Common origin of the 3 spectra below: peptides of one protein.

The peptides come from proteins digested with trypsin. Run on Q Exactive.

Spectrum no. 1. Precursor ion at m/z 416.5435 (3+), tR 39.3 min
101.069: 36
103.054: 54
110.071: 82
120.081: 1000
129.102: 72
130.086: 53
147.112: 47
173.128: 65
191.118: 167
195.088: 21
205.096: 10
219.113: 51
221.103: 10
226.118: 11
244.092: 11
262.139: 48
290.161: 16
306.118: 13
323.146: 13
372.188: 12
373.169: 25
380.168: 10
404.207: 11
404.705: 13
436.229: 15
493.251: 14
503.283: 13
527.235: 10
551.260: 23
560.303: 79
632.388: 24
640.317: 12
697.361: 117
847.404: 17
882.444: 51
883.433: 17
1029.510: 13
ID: FAFGQHGLQDK - 99%
Fragment annotation: 120.081: immonium F, 191.118: a2, 697.361: y6, 110.071: immonium H, 560.303: y5, 129.102: y1-H2O, 130.086: y1-NH3, 219.113: b2, 882.444: y8, 262.139: y2, 147.112: y1, 101.069: immonium Q, 551.260: b5, 195.088: int HG, 436.229: int QHGL, 1029.510: y9, 503.283: y4, 323.146: int GQH, 404.705: y7-NH3^2, 372.188: y3-H2O, 404.207: y7-H2O^2, 244.092: int QD, 380.168: int GQHG, 205.096: int FG

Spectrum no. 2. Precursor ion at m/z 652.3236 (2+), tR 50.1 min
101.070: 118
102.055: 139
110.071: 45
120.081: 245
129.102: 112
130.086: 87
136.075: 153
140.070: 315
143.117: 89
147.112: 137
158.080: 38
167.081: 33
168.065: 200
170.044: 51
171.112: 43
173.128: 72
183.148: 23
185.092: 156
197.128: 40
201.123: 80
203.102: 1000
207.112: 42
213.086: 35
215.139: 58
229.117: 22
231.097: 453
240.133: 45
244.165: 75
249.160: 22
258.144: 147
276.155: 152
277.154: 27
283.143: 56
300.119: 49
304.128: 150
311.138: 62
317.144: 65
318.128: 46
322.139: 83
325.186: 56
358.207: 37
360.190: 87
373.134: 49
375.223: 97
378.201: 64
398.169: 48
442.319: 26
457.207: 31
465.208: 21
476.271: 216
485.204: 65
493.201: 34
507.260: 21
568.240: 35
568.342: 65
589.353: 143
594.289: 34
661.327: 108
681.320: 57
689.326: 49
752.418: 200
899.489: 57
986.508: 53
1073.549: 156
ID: TESSFYLTVEK - 99%
Fragment annotation: 203.102: a2, 231.097: b2, 120.081: immonium F, 476.271: y4, 752.418: y6, 1073.549: y9, 136.075: immonium Y, 276.155: y2, 304.128: int SSF-H2O, 258.144: y2-H2O, 589.353: y5, 102.055: immonium E, 147.112: y1, 129.102: y1-H2O, 375.223: y3, 130.086: y1-NH3, 360.190: int YLT-H2O, 322.139: int SSF, 201.123: int TV, 173.128: int TV-CO, 485.204: int SSFY, 378.201: int YLT, 311.138: int FY, 215.139: int LT, 899.489: y7, 283.143: int FY-CO, 986.508: y8, 300.119: b3-H2O, 398.169: int SFY, 318.128: b3, 197.128: int LT-H2O, 213.086: b2-H2O, 277.154: int YL, 229.117: int VE, 249.160: int YL-CO

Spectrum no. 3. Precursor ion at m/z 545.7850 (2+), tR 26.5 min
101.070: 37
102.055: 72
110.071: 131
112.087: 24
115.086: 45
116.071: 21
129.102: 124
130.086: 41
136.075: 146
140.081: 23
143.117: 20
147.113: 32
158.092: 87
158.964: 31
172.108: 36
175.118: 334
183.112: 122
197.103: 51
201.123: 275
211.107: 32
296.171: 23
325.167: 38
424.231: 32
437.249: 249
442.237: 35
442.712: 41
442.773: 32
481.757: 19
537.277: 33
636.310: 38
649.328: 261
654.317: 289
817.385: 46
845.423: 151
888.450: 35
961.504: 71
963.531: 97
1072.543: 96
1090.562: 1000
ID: EVGRPDYVR - 99%
Fragment annotation: 1090.562: p, 175.118: y1, 654.317: b6, 201.123: a2, 649.328: y5, 437.249: y3, 845.423: y7-NH3, 136.075: immonium Y, 158.092: y1-NH3, 102.055: a1, 817.385: b7, 636.310: b6-H2O, 325.167: y5^2, 442.237: b4, 424.231: b4-H2O, 211.107: b2-H2O, 112.087: immonium R-NH3

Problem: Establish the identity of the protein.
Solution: DUF2259 domain-containing protein (HMPREF9195_00234, A0AA87NRG4, Treponema medium).

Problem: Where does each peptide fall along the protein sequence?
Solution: FAFGQHGLQDK (37-47), TESSFYLTVEK (149-159), EVGRPDYVR (170-178).

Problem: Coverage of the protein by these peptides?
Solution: The covered part amounts to 31 of 224 residues (14%).